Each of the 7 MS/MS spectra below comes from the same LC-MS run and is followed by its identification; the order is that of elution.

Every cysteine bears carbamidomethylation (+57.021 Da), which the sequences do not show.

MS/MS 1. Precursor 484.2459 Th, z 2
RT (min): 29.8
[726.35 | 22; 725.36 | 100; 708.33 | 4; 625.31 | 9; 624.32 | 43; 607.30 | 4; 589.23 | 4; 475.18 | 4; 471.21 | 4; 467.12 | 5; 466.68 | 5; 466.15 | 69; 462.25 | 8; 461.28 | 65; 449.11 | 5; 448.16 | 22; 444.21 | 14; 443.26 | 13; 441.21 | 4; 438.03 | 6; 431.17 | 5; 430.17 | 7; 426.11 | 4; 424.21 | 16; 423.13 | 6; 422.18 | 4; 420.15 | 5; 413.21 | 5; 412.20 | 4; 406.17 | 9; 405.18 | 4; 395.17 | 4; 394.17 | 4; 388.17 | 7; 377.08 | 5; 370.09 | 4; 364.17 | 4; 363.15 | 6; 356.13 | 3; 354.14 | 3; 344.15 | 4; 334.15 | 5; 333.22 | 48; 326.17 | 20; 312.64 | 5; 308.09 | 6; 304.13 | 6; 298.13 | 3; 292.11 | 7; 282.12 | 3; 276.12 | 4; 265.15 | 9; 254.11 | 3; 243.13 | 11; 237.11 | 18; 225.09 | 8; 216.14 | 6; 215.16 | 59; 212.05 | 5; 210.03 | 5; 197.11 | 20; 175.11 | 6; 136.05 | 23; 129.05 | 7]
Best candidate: EITYQGTR, confident, 99%
Assignments:
[726.35 | 22 (y6 iso1); 725.36 | 100 (y6); 708.33 | 4 (y6-NH3); 625.31 | 9 (y5 iso1); 624.32 | 43 (y5); 607.30 | 4 (?); 589.23 | 4 (?); 475.18 | 4 (?); 471.21 | 4 (?); 467.12 | 5 (?); 466.68 | 5 (?); 466.15 | 69 (?); 462.25 | 8 (y4 iso1); 461.28 | 65 (y4); 449.11 | 5 (?); 448.16 | 22 (?); 444.21 | 14 (y4-NH3); 443.26 | 13 (y4-H2O); 441.21 | 4 (?); 438.03 | 6 (?); 431.17 | 5 (?); 430.17 | 7 (?); 426.11 | 4 (?); 424.21 | 16 (?); 423.13 | 6 (?); 422.18 | 4 (?); 420.15 | 5 (?); 413.21 | 5 (?); 412.20 | 4 (?); 406.17 | 9 (?); 405.18 | 4 (?); 395.17 | 4 (?); 394.17 | 4 (?); 388.17 | 7 (?); 377.08 | 5 (?); 370.09 | 4 (?); 364.17 | 4 (?); 363.15 | 6 (?); 356.13 | 3 (?); 354.14 | 3 (?); 344.15 | 4 (b3); 334.15 | 5 (?); 333.22 | 48 (y3); 326.17 | 20 (b3-H2O); 312.64 | 5 (?); 308.09 | 6 (?); 304.13 | 6 (?); 298.13 | 3 (?); 292.11 | 7 (?); 282.12 | 3 (?); 276.12 | 4 (y2); 265.15 | 9 (?); 254.11 | 3 (?); 243.13 | 11 (b2); 237.11 | 18 (?); 225.09 | 8 (b2-H2O); 216.14 | 6 (?); 215.16 | 59 (a2); 212.05 | 5 (?); 210.03 | 5 (?); 197.11 | 20 (?); 175.11 | 6 (y1); 136.05 | 23 (imm. Y); 129.05 | 7 (?)]

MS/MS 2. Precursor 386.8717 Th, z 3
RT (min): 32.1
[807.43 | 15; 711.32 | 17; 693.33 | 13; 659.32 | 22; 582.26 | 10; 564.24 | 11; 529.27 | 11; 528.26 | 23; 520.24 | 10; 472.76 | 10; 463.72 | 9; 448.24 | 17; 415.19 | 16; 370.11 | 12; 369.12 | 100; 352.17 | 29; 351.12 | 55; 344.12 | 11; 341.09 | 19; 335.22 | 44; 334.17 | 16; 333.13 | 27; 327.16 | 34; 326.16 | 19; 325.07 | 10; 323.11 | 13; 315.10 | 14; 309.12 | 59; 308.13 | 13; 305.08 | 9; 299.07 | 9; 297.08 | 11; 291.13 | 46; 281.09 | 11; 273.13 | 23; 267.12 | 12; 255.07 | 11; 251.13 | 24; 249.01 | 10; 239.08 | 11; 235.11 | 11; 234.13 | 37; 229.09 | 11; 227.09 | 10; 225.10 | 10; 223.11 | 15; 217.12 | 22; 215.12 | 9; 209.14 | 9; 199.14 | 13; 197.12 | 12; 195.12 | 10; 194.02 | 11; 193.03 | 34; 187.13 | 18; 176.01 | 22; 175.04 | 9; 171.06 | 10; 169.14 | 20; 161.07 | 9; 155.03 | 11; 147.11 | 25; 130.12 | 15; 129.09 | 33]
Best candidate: TLHTEELTSK, confident, 99%
Assignments:
[807.43 | 15 (y7); 711.32 | 17 (b6); 693.33 | 13 (b6-H2O); 659.32 | 22 (?); 582.26 | 10 (b5); 564.24 | 11 (b5-H2O); 529.27 | 11 (?); 528.26 | 23 (?); 520.24 | 10 (?); 472.76 | 10 (y8^2); 463.72 | 9 (b8^2 or y8-H2O^2); 448.24 | 17 (y4); 415.19 | 16 (?); 370.11 | 12 (?); 369.12 | 100 (?); 352.17 | 29 (?); 351.12 | 55 (?); 344.12 | 11 (?); 341.09 | 19 (?); 335.22 | 44 (y3); 334.17 | 16 (?); 333.13 | 27 (?); 327.16 | 34 (?); 326.16 | 19 (?); 325.07 | 10 (?); 323.11 | 13 (?); 315.10 | 14 (?); 309.12 | 59 (?); 308.13 | 13 (?); 305.08 | 9 (?); 299.07 | 9 (?); 297.08 | 11 (?); 291.13 | 46 (?); 281.09 | 11 (?); 273.13 | 23 (?); 267.12 | 12 (?); 255.07 | 11 (?); 251.13 | 24 (?); 249.01 | 10 (?); 239.08 | 11 (?); 235.11 | 11 (?); 234.13 | 37 (y2); 229.09 | 11 (?); 227.09 | 10 (b4^2); 225.10 | 10 (?); 223.11 | 15 (?); 217.12 | 22 (y2-NH3); 215.12 | 9 (b2); 209.14 | 9 (?); 199.14 | 13 (?); 197.12 | 12 (b2-H2O); 195.12 | 10 (?); 194.02 | 11 (?); 193.03 | 34 (?); 187.13 | 18 (a2); 176.01 | 22 (?); 175.04 | 9 (?); 171.06 | 10 (?); 169.14 | 20 (?); 161.07 | 9 (?); 155.03 | 11 (?); 147.11 | 25 (y1); 130.12 | 15 (?); 129.09 | 33 (y1-H2O)]

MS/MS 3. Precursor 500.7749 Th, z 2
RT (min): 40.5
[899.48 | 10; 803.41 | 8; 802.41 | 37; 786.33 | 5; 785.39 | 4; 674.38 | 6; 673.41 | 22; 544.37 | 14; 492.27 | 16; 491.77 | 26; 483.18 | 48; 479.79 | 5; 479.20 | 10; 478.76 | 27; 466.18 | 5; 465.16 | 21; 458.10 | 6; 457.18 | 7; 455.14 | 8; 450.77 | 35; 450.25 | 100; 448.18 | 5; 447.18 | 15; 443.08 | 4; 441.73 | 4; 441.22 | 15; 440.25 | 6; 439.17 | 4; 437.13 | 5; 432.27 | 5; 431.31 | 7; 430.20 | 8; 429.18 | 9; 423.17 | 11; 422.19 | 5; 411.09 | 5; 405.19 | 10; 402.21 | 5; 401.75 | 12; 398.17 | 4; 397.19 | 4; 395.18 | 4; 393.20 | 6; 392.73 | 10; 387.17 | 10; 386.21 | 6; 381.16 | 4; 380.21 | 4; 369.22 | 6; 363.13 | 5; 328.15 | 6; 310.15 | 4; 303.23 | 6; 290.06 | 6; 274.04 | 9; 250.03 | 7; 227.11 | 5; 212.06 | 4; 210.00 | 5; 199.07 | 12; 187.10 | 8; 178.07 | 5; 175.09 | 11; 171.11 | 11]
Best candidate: TPEELQKR, confident, 99%
Assignments:
[899.48 | 10 (y7); 803.41 | 8 (y6 iso1); 802.41 | 37 (y6); 786.33 | 5 (?); 785.39 | 4 (y6-NH3); 674.38 | 6 (y5 iso1); 673.41 | 22 (y5); 544.37 | 14 (y4); 492.27 | 16 (?); 491.77 | 26 (precursor-H2O^2); 483.18 | 48 (?); 479.79 | 5 (?); 479.20 | 10 (?); 478.76 | 27 (?); 466.18 | 5 (?); 465.16 | 21 (?); 458.10 | 6 (?); 457.18 | 7 (b4); 455.14 | 8 (?); 450.77 | 35 (?); 450.25 | 100 (y7^2); 448.18 | 5 (?); 447.18 | 15 (?); 443.08 | 4 (?); 441.73 | 4 (?); 441.22 | 15 (y7-H2O^2); 440.25 | 6 (?); 439.17 | 4 (b4-H2O); 437.13 | 5 (?); 432.27 | 5 (?); 431.31 | 7 (?); 430.20 | 8 (?); 429.18 | 9 (a4); 423.17 | 11 (?); 422.19 | 5 (?); 411.09 | 5 (?); 405.19 | 10 (?); 402.21 | 5 (?); 401.75 | 12 (y6^2); 398.17 | 4 (?); 397.19 | 4 (?); 395.18 | 4 (?); 393.20 | 6 (?); 392.73 | 10 (y6-H2O^2); 387.17 | 10 (?); 386.21 | 6 (?); 381.16 | 4 (?); 380.21 | 4 (?); 369.22 | 6 (?); 363.13 | 5 (?); 328.15 | 6 (b3); 310.15 | 4 (b3-H2O); 303.23 | 6 (y2); 290.06 | 6 (?); 274.04 | 9 (?); 250.03 | 7 (?); 227.11 | 5 (?); 212.06 | 4 (?); 210.00 | 5 (?); 199.07 | 12 (b2); 187.10 | 8 (?); 178.07 | 5 (?); 175.09 | 11 (y1); 171.11 | 11 (a2)]

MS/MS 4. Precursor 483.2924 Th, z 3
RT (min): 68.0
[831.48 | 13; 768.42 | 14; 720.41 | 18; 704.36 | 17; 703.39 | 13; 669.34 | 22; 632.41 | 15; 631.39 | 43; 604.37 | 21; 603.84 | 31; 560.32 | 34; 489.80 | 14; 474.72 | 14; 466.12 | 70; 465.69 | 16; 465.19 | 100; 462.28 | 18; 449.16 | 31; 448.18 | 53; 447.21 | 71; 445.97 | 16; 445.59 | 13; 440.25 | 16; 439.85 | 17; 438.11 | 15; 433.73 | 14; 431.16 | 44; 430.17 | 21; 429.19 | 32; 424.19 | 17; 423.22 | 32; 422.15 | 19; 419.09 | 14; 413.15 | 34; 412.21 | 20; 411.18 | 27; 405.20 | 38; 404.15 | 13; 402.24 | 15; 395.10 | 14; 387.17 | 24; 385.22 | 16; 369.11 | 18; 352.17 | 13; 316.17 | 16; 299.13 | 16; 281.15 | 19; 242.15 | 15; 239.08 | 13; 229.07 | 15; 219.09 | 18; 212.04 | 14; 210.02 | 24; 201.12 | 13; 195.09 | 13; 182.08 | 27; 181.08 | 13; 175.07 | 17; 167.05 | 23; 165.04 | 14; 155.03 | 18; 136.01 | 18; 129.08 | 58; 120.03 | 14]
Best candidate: LKEVFSIAGTVKR, confident, 99%
Assignments:
[831.48 | 13 (y8); 768.42 | 14 (?); 720.41 | 18 (?); 704.36 | 17 (b6); 703.39 | 13 (?); 669.34 | 22 (?); 632.41 | 15 (y6 iso1); 631.39 | 43 (y6); 604.37 | 21 (?); 603.84 | 31 (y11^2); 560.32 | 34 (y5); 489.80 | 14 (y9^2); 474.72 | 14 (?); 466.12 | 70 (?); 465.69 | 16 (?); 465.19 | 100 (?); 462.28 | 18 (?); 449.16 | 31 (?); 448.18 | 53 (?); 447.21 | 71 (?); 445.97 | 16 (?); 445.59 | 13 (?); 440.25 | 16 (?); 439.85 | 17 (?); 438.11 | 15 (?); 433.73 | 14 (?); 431.16 | 44 (?); 430.17 | 21 (?); 429.19 | 32 (?); 424.19 | 17 (?); 423.22 | 32 (?); 422.15 | 19 (?); 419.09 | 14 (?); 413.15 | 34 (?); 412.21 | 20 (?); 411.18 | 27 (?); 405.20 | 38 (?); 404.15 | 13 (?); 402.24 | 15 (y3); 395.10 | 14 (?); 387.17 | 24 (?); 385.22 | 16 (y3-NH3); 369.11 | 18 (?); 352.17 | 13 (?); 316.17 | 16 (y6^2); 299.13 | 16 (?); 281.15 | 19 (?); 242.15 | 15 (b2); 239.08 | 13 (?); 229.07 | 15 (?); 219.09 | 18 (?); 212.04 | 14 (?); 210.02 | 24 (?); 201.12 | 13 (?); 195.09 | 13 (?); 182.08 | 27 (?); 181.08 | 13 (?); 175.07 | 17 (y1); 167.05 | 23 (?); 165.04 | 14 (?); 155.03 | 18 (?); 136.01 | 18 (?); 129.08 | 58 (?); 120.03 | 14 (imm. F)]

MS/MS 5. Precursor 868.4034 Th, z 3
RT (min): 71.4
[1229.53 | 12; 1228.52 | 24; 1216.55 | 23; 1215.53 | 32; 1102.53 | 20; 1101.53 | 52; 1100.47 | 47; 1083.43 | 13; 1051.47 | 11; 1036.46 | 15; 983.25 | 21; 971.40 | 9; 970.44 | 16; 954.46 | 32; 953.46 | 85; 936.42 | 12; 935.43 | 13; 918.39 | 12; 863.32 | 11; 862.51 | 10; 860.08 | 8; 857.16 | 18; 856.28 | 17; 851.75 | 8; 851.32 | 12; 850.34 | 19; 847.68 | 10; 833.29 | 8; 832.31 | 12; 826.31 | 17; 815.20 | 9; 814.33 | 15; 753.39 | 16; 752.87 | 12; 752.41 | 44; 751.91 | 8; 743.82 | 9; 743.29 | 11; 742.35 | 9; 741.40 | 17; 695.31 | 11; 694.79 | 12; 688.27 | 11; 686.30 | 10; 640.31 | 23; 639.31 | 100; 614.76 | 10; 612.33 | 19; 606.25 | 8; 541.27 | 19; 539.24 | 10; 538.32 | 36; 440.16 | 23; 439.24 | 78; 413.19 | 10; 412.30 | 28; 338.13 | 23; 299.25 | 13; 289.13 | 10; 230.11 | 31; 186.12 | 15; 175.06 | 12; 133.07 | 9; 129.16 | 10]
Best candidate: GKLIEAEDNMNCQM[+15.9949]SNITVTYR, confident, 99%
Assignments:
[1229.53 | 12 (y10 iso1); 1228.52 | 24 (y10); 1216.55 | 23 (b11 iso1); 1215.53 | 32 (b11); 1102.53 | 20 (b10 iso1); 1101.53 | 52 (b10); 1100.47 | 47 (y9); 1083.43 | 13 (?); 1051.47 | 11 (?); 1036.46 | 15 (?); 983.25 | 21 (?); 971.40 | 9 (b9 iso1); 970.44 | 16 (b9); 954.46 | 32 (y8 iso1); 953.46 | 85 (y8); 936.42 | 12 (?); 935.43 | 13 (y8-H2O); 918.39 | 12 (?); 863.32 | 11 (?); 862.51 | 10 (precursor-H2O^3); 860.08 | 8 (?); 857.16 | 18 (?); 856.28 | 17 (b8); 851.75 | 8 (?); 851.32 | 12 (?); 850.34 | 19 (?); 847.68 | 10 (?); 833.29 | 8 (?); 832.31 | 12 (?); 826.31 | 17 (b14^2); 815.20 | 9 (?); 814.33 | 15 (?); 753.39 | 16 (?); 752.87 | 12 (?); 752.41 | 44 (y6); 751.91 | 8 (y12^2); 743.82 | 9 (?); 743.29 | 11 (?); 742.35 | 9 (b7 iso1); 741.40 | 17 (b7); 695.31 | 11 (?); 694.79 | 12 (y11^2); 688.27 | 11 (b12^2); 686.30 | 10 (?); 640.31 | 23 (y5 iso1); 639.31 | 100 (y5); 614.76 | 10 (y10^2); 612.33 | 19 (b6); 606.25 | 8 (?); 541.27 | 19 (b5); 539.24 | 10 (y4 iso1); 538.32 | 36 (y4); 440.16 | 23 (y3 iso1); 439.24 | 78 (y3); 413.19 | 10 (b4 iso1); 412.30 | 28 (b4); 338.13 | 23 (y2); 299.25 | 13 (b3); 289.13 | 10 (?); 230.11 | 31 (?); 186.12 | 15 (b2); 175.06 | 12 (y1); 133.07 | 9 (?); 129.16 | 10 (?)]

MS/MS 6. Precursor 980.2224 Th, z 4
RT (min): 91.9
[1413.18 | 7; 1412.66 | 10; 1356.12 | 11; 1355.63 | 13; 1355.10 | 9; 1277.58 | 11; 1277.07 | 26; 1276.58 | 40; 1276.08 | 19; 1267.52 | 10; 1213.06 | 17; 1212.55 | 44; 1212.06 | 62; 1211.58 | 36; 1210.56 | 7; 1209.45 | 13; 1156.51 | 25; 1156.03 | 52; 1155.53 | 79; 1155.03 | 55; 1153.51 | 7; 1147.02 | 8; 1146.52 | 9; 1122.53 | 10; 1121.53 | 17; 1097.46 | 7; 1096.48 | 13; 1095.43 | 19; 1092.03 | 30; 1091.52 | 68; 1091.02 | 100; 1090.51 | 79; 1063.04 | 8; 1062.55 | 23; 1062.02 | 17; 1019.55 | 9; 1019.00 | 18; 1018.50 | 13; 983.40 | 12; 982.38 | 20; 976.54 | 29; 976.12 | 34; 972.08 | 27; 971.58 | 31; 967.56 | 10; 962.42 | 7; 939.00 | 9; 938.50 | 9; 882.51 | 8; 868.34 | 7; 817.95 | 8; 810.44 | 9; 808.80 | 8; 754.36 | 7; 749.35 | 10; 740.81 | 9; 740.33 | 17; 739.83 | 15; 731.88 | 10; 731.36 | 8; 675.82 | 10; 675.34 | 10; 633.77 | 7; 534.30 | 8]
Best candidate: EDAVHAMNNLNGTELEGSCLEVTLAKPVDKEQYSR, probable, 90%
Assignments:
[1413.18 | 7 (?); 1412.66 | 10 (y25^2); 1356.12 | 11 (?); 1355.63 | 13 (y24^2); 1355.10 | 9 (?); 1277.58 | 11 (?); 1277.07 | 26 (?); 1276.58 | 40 (y22^2); 1276.08 | 19 (?); 1267.52 | 10 (?); 1213.06 | 17 (?); 1212.55 | 44 (?); 1212.06 | 62 (y21^2); 1211.58 | 36 (?); 1210.56 | 7 (b11 iso1); 1209.45 | 13 (b11); 1156.51 | 25 (?); 1156.03 | 52 (?); 1155.53 | 79 (y20^2); 1155.03 | 55 (?); 1153.51 | 7 (?); 1147.02 | 8 (?); 1146.52 | 9 (?); 1122.53 | 10 (y9 iso1); 1121.53 | 17 (y9); 1097.46 | 7 (?); 1096.48 | 13 (b10 iso1); 1095.43 | 19 (b10); 1092.03 | 30 (?); 1091.52 | 68 (?); 1091.02 | 100 (y19^2); 1090.51 | 79 (?); 1063.04 | 8 (?); 1062.55 | 23 (?); 1062.02 | 17 (y18^2); 1019.55 | 9 (?); 1019.00 | 18 (y17^2); 1018.50 | 13 (?); 983.40 | 12 (b9 iso1); 982.38 | 20 (b9); 976.54 | 29 (?); 976.12 | 34 (?); 972.08 | 27 (?); 971.58 | 31 (?); 967.56 | 10 (?); 962.42 | 7 (?); 939.00 | 9 (?); 938.50 | 9 (y16^2); 882.51 | 8 (?); 868.34 | 7 (b8); 817.95 | 8 (?); 810.44 | 9 (y6); 808.80 | 8 (?); 754.36 | 7 (b7); 749.35 | 10 (?); 740.81 | 9 (?); 740.33 | 17 (?); 739.83 | 15 (?); 731.88 | 10 (?); 731.36 | 8 (?); 675.82 | 10 (?); 675.34 | 10 (?); 633.77 | 7 (b12^2); 534.30 | 8 (b5-H2O)]

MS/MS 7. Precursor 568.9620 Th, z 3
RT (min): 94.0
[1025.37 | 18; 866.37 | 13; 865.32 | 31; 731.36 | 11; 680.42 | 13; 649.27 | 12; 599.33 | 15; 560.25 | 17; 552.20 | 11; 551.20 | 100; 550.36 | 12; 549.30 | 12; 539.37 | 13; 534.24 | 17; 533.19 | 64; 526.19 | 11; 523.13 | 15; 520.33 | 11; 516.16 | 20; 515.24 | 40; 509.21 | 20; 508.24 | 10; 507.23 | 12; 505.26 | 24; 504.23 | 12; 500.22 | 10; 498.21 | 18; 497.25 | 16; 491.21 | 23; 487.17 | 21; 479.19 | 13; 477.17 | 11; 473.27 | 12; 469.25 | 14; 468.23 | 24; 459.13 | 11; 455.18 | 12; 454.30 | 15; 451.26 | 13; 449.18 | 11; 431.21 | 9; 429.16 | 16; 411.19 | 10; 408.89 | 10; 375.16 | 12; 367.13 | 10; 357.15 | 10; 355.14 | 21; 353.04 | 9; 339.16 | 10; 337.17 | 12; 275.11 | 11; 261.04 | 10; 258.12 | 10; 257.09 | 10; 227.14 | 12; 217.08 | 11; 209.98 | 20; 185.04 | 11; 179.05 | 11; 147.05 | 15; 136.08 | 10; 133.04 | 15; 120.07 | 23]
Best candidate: QLILVLCSEENMQK, confident, 99%
Assignments:
[1025.37 | 18 (y8); 866.37 | 13 (y7 iso1); 865.32 | 31 (y7); 731.36 | 11 (?); 680.42 | 13 (b6); 649.27 | 12 (y5); 599.33 | 15 (?); 560.25 | 17 (?); 552.20 | 11 (?); 551.20 | 100 (?); 550.36 | 12 (?); 549.30 | 12 (b5-H2O); 539.37 | 13 (a5); 534.24 | 17 (?); 533.19 | 64 (?); 526.19 | 11 (?); 523.13 | 15 (?); 520.33 | 11 (?); 516.16 | 20 (?); 515.24 | 40 (?); 509.21 | 20 (?); 508.24 | 10 (?); 507.23 | 12 (?); 505.26 | 24 (?); 504.23 | 12 (?); 500.22 | 10 (?); 498.21 | 18 (?); 497.25 | 16 (?); 491.21 | 23 (?); 487.17 | 21 (?); 479.19 | 13 (?); 477.17 | 11 (?); 473.27 | 12 (?); 469.25 | 14 (?); 468.23 | 24 (b4); 459.13 | 11 (?); 455.18 | 12 (?); 454.30 | 15 (?); 451.26 | 13 (b4-NH3); 449.18 | 11 (?); 431.21 | 9 (?); 429.16 | 16 (?); 411.19 | 10 (?); 408.89 | 10 (?); 375.16 | 12 (?); 367.13 | 10 (?); 357.15 | 10 (?); 355.14 | 21 (b3); 353.04 | 9 (?); 339.16 | 10 (?); 337.17 | 12 (b3-H2O); 275.11 | 11 (y2); 261.04 | 10 (?); 258.12 | 10 (?); 257.09 | 10 (y2-H2O); 227.14 | 12 (?); 217.08 | 11 (?); 209.98 | 20 (?); 185.04 | 11 (?); 179.05 | 11 (?); 147.05 | 15 (y1); 136.08 | 10 (?); 133.04 | 15 (?); 120.07 | 23 (?)]

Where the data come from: Source organism: Homo sapiens. The proteins had been digested by trypsin. The instrument in this experiment was Orbitrap Fusion Lumos; ions were fragmented by HCD. The fragment scans are low resolution (about ±0.5 m/z).